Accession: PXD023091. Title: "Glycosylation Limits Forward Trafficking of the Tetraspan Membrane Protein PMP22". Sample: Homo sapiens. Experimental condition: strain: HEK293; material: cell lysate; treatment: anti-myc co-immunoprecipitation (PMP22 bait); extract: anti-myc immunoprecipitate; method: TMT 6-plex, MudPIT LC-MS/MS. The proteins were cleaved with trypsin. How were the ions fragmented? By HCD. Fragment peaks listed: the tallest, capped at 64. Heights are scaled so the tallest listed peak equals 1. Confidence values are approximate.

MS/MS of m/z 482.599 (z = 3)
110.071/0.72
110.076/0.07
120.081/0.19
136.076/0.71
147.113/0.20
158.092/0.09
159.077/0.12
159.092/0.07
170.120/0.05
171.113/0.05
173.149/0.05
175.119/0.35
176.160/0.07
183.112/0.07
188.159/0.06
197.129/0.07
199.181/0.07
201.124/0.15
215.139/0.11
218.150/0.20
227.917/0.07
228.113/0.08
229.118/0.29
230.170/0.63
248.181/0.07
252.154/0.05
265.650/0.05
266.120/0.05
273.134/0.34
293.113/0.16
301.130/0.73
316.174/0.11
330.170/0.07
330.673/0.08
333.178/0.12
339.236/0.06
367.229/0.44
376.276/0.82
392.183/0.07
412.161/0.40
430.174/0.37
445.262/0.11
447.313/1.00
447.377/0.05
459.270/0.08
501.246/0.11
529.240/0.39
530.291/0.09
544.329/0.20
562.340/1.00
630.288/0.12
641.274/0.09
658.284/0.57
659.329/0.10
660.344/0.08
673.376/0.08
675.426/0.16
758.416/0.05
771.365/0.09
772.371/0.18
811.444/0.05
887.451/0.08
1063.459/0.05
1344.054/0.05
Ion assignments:
* 110.071 = imm. H
* 136.076 = imm. Y
* 201.124 = int(EV-CO)
* 229.118 = int(EV)
* 230.170 = intact tag
* 273.134 = a2
* 293.113 = int(YE)
* 301.130 = b2
* 376.276 = y1
* 392.183 = int(YEV)
* 412.161 = b3-H2O
* 430.174 = b3
* 447.313 = y2
* 501.246 = a4
* 529.240 = b4
* 544.329 = y3-H2O
* 562.340 = y3
* 630.288 = a5
* 658.284 = b5
* 675.426 = y4
* 771.365 = b6
Assignment: HYEVEILDAK(tmt) [high]
Modifications: a TMT 6/10/11-plex tag on K10
Monoisotopic mass: 1444.7765 Da
Matched intensity: 68%
Cleavages seen: 8 of 9
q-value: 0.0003
Protein match: Very-long-chain enoyl-CoA reductase (TECR, Q9NZ01)
Protein's organism: Homo sapiens
Neutral mass: 1444.775 Da
Order not shown by the fragments: H1-Y2